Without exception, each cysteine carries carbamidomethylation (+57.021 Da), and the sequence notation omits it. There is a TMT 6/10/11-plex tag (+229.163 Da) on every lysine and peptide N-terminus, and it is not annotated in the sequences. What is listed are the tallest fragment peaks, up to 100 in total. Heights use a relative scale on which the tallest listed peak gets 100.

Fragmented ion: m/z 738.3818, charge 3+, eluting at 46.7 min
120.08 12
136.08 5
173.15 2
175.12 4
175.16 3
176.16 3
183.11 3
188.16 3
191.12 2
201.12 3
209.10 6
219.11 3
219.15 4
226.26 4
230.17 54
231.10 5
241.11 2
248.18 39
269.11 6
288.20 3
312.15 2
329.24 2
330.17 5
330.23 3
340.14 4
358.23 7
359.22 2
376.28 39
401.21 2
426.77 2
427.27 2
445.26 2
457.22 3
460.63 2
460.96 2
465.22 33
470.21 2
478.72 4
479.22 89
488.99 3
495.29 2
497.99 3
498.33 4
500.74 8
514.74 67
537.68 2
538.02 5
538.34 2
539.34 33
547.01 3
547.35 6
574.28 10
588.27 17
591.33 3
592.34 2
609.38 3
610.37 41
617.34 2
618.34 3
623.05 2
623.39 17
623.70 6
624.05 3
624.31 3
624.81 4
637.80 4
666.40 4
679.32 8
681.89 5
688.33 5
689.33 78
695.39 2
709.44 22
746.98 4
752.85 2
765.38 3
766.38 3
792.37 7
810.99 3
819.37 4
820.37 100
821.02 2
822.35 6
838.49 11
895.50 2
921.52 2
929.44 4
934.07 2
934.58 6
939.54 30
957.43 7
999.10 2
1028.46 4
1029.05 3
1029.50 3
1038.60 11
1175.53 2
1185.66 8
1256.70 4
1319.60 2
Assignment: QSEDMHAFVTEVAYK
Confidence in the match: 99%
Modified residues: only the fixed ones
Explained intensity: 73%
Bond coverage: 13 of 14
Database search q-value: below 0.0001
Protein: Dihydroxyacetone phosphate acyltransferase (GNPAT, O15228)
Taxon: Homo sapiens
Observed mass: 2212.124 Da
Order not fixed by the main ion series: E3-D4
Fragment annotation:
F immonium: 120.08
Y immonium: 136.08
VT-H2O internal: 183.11
AF-CO internal: 191.12
VT internal: 201.12
HA internal: 209.10
AF internal: 219.11
tag ion: 230.17
TE internal: 231.10
MH-CO internal: 241.11
MH internal: 269.11
VTE-H2O internal: 312.15
VTE internal: 330.17
a1: 330.23
MHA internal: 340.14
b1: 358.23
y1: 376.28
b2: 445.26
b6-H2O^2+: 470.21
b6^2+: 479.22
b7^2+: 514.74
y2: 539.34
b8^2+: 588.27
y3: 610.37
b9^2+: 637.80
b10-H2O^2+: 679.32
b10^2+: 688.33
b4: 689.33
y4: 709.44
b11^2+: 752.85
a5: 792.37
b5: 820.37
y5: 838.49
y6-H2O: 921.52
a6: 929.44
y6: 939.54
b6: 957.43
b7: 1028.46
y7: 1038.60
b8: 1175.53
y8: 1185.66
y9: 1256.70

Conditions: Organism: Homo sapiens. Conditions of this sample: strain: SaOS-2; material: osteosarcoma cells; tmt mix: MST4 overexpression and empty vector control, three replicates each. The proteins were cleaved with trypsin. Recorded with HCD fragmentation (instrument: Orbitrap Fusion).